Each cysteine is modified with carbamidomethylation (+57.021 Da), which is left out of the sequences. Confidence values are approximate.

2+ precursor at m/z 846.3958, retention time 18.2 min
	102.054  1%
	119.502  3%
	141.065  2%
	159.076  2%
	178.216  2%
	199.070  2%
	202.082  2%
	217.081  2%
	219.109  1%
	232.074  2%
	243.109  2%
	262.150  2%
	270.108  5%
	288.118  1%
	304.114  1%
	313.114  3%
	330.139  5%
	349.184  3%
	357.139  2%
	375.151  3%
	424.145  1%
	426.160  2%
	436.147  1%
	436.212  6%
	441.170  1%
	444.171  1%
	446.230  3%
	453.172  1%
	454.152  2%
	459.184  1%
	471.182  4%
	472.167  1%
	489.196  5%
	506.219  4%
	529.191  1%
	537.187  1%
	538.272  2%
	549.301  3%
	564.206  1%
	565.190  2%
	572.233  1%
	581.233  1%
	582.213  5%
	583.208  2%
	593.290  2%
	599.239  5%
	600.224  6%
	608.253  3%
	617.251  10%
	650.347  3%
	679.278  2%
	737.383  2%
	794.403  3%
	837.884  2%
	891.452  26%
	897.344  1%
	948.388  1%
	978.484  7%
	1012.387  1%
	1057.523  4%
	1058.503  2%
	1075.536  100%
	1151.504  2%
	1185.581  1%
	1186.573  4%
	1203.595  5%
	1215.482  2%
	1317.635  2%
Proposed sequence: ASESNQPSPGSTLSSSR (confidence 99%)
Precursor error: +0.7 ppm
Cleavages seen: 14 of 16
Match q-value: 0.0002
Precursor neutral mass: 1690.777 Da
Order not fixed by the main ion series: A1-S2, S16-R17
Ion assignments: 262.150 y(2); 349.184 y(3); 436.212 y(4); 549.301 y(5); 650.347 y(6); 737.383 y(7); 794.403 y(8); 891.452 y(9); 446.230 y(9)(2+); 978.484 y(10); 1075.536 y(11); 538.272 y(11)(2+); 1203.595 y(12); 1317.635 y(13); 159.076 b(2); 288.118 b(3); 375.151 b(4); 489.196 b(5); 617.251 b(6); 1057.523 y(11)-18; 1058.503 y(11)-17; 1185.581 y(12)-18; 1186.573 y(12)-17; 593.290 y(12)-18(2+); 141.065 b(2)-18; 270.108 b(3)-18; 357.139 b(4)-18; 471.182 b(5)-18; 472.167 b(5)-17; 599.239 b(6)-18; 600.224 b(6)-17; 837.884 precursor-17(2+); 199.070 internal-SE-18; 202.082 internal-SN; 217.081 internal-SE; 243.109 internal-NQ; 304.114 internal-SES; 330.139 internal-SNQ; 459.184 internal-ESNQ; 102.054 E immonium

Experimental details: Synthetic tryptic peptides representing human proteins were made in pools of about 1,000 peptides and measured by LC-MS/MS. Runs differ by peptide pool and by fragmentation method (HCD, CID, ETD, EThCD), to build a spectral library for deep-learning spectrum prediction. Recorded for this sample: run type: standard; material: synthetic tryptic peptide pool. The fragmentation method was HCD, and the measurements were made on Orbitrap Fusion ETD. Origin: chemical peptide synthesis.